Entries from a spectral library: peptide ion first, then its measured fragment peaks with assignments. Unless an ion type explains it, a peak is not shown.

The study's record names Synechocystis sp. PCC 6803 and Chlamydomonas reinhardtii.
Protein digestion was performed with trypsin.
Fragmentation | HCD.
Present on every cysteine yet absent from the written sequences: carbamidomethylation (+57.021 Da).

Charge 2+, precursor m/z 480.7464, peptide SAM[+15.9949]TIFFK
(120.081,16) [Imm-F];
(130.086,15) [y1-NH3];
(131.081,100) [a2];
(147.113,20) [y1];
(159.076,27) [b2];
(294.180,37) [y2];
(441.250,34) [y3];
(554.330,20) [y4];
(655.380,41) [y5];
(738.414,38) [y6-CH4SO];
(802.413,20) [y6]
ID confidence: confident, 99%

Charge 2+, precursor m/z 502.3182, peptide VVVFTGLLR
(120.081,13) [Imm-F];
(171.149,69) [a2];
(175.118,13) [y1];
(199.144,59) [b2];
(458.309,13) [y4];
(559.358,47) [y5];
(706.422,71) [y6];
(805.492,100) [y7]
ID confidence: confident, 99%